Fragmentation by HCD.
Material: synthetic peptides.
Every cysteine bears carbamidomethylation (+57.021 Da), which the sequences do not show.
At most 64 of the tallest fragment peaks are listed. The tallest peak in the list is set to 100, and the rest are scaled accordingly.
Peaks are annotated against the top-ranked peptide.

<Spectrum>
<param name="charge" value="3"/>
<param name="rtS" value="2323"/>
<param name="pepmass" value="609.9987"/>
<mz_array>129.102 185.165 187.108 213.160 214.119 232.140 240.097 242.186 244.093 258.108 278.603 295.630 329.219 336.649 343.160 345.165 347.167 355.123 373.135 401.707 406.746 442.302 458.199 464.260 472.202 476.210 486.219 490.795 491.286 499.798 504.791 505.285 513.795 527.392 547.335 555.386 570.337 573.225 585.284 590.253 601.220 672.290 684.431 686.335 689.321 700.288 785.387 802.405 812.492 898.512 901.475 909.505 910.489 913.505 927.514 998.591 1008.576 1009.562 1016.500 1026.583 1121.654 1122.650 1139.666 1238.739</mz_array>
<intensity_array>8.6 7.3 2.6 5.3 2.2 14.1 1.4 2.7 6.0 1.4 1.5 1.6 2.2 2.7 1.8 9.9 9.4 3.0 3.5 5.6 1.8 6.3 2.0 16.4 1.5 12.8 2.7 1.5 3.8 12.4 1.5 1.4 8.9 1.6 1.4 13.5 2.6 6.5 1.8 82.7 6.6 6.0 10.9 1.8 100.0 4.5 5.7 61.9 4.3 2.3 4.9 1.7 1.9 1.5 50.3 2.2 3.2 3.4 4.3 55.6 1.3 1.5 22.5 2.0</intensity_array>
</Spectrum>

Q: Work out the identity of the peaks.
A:
232.14	y2 +GR
347.17	y3 +D
476.21	y4 +E
590.25	y5 +N
295.63	y5²⁺
689.32	y6 +V
345.17	y6²⁺
802.41	y7 +I
401.71	y7²⁺
901.48	y8 +V
1016.50	y9 +D
242.19	b2 +KL
329.22	b3 +S
442.30	b4 +L
555.39	b5 +L
684.43	b6 +E
812.49	b7 +Q
406.75	b7²⁺
927.51	b8 +D
464.26	b8²⁺
1026.58	b9 +V
513.80	b9²⁺
1139.67	b10 +I
570.34	b10²⁺
1238.74	b11 +V
458.20	y4-H2O
573.23	y5-NH3
672.29	y6-NH3
336.65	y6-NH3²⁺
909.51	b8-H2O
910.49	b8-NH3
1008.58	b9-H2O
1009.56	b9-NH3
504.79	b9-H2O²⁺
505.29	b9-NH3²⁺
1121.65	b10-H2O
1122.65	b10-NH3
527.39	a5
998.59	a9
185.17	internal VI-CO
213.16	internal VI
214.12	internal VN
240.10	internal EQ-H2O
244.09	internal QD
258.11	internal EQ
343.16	internal QDV
355.12	internal EQD-H2O
373.14	internal EQD
472.20	internal EQDV
486.22	internal LEQD

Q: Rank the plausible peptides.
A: KLSLLEQDVIVNEDGR (prob. 0.99)

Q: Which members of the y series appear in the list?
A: y2, y3, y4, y5, y6, y7, y8 and y9.

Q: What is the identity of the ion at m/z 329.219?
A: m/z 329.219 corresponds to b3, i.e. the first 3 residues (KLS), charge 1+.